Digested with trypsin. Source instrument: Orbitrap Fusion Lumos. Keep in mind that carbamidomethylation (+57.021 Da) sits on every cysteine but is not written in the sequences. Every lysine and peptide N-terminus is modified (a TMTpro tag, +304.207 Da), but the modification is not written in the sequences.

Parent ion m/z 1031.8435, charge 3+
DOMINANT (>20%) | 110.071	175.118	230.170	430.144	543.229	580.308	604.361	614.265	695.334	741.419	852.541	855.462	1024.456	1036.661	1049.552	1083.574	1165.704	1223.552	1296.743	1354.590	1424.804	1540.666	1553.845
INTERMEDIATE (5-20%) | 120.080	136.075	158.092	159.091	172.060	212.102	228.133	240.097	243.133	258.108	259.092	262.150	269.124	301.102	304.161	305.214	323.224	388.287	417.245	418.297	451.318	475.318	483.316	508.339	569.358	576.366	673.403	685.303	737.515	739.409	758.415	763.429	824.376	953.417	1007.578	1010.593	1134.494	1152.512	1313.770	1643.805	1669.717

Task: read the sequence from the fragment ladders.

Taking the precursor at m/z 1031.8435 with its charge of 3+, we get a neutral mass of 3092.509 Da.

From a start of water plus a proton (19.018), the y ions read from the C-terminal end:
y1 175.118: +156.100 = R
y2 304.161: +129.043 = E
y3 417.245: +113.084 = L/I
y4 580.308: +163.063 = Y
y5 695.334: +115.026 = D
y6 824.376: +129.042 = E
y7 953.417: +129.041 = E
y8 1024.456: +71.039 = A
y9 1152.512: +128.056 = Q
y10 1223.552: +71.040 = A
y11 1354.590: +131.038 = M
y12 1540.666: +186.076 = W
y13 1669.717: +129.051 = E
Mass difference, last y ion to MH+: 1423.80 = a gap that this step does not resolve

b series, read from the N-terminus, starting from a proton (1.007):
b1 737.515: +736.508 = K(+304.21) with the terminal +304.21
b2 852.541: +115.026 = D
b4 1036.661: +184.120 = a gap that may be A + L/I (this step gives no order)
b5 1165.704: +129.043 = E
b6 1296.743: +131.039 = M
b7 1424.804: +128.061 = Q
b8 1553.845: +129.041 = E

What the steps support is KD(184.120 Da)EMQEWMAQAEEDYLER; they leave the rest open. Each L may be isoleucine.

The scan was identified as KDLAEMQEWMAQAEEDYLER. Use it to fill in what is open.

184.120: LA, 184.121 by calculation
Its calculated mass is 3092.508 Da, and the precursor gives 3092.509.

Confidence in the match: confident, 99%
Peak assignments:
175.12  y1
304.16  y2
417.25  y3
580.31  y4
695.33  y5
824.38  y6
953.42  y7
1024.46  y8
1152.51  y9
1223.55  y10
1354.59  y11
1540.67  y12
1669.72  y13
737.52  b1
852.54  b2
483.32  b3^2
1036.66  b4
1165.70  b5
1296.74  b6
1424.80  b7
1553.85  b8
158.09  y1-NH3
1134.49  y9-H2O
240.10  int(QE-H2O)
243.13  int(LE)
258.11  int(QE)
259.09  int(EE)
136.08  imm(Y)
159.09  imm(W)
305.21  intact tag